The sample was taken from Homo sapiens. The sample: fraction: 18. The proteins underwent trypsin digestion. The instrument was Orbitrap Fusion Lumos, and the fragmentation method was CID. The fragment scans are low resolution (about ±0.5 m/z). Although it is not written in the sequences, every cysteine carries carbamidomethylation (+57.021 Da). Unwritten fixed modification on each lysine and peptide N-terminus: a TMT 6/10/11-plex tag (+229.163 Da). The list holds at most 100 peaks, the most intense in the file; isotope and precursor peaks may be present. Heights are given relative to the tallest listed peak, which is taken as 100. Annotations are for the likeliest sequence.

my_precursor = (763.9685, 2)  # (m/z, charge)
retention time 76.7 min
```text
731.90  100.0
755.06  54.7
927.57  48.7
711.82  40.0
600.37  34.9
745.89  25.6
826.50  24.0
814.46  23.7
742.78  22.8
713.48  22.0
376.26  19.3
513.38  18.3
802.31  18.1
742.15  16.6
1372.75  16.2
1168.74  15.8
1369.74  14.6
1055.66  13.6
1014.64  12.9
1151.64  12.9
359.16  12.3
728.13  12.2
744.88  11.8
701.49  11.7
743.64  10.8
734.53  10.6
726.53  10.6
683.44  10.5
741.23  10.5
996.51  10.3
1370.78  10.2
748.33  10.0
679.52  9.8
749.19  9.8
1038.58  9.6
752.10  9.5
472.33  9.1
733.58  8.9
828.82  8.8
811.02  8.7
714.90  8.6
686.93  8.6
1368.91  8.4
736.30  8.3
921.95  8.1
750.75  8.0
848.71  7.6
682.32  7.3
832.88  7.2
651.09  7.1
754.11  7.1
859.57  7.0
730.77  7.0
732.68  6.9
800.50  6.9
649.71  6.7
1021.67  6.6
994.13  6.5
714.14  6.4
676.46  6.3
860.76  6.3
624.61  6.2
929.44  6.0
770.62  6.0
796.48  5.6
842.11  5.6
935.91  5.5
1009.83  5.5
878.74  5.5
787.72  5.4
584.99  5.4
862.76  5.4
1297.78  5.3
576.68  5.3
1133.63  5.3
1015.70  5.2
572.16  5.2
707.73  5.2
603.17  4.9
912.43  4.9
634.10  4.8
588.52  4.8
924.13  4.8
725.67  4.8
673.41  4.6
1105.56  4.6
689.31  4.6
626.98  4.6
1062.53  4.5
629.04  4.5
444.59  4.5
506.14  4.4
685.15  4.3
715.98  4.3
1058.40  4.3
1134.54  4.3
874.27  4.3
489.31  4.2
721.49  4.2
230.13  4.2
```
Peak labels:
ion	m/z
y1 +K	376.26
y2 +H	513.38
y4 +LS	713.48
y5 +L	826.50
y6 +T	927.57
y7 +Q	1055.66
y8 +I	1168.74
y8^2	584.99
b1 +E	359.16
b2 +I	472.33
b4 +QT	701.49
b5 +L	814.46
b7 +LS	1014.64
b8 +H	1151.64
y7-NH3	1038.58
b4-H2O	683.44
b5-H2O	796.48
b7-H2O	996.51
b8-H2O	1133.63
a4	673.41
y3 or b3	600.37
parent-H2O^2	755.06
b7 iso1	1015.70
Hits:
#1 EIQTLLSHK (0.99)
Elemental formula: C63[13C]8H121N15[15N]2O19 | Matched intensity: 35% | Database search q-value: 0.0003 | Source protein: Nucleolar protein 14 (NOP14, P78316) | Residues: 227-235 | Stretches of unproven order: L6-S7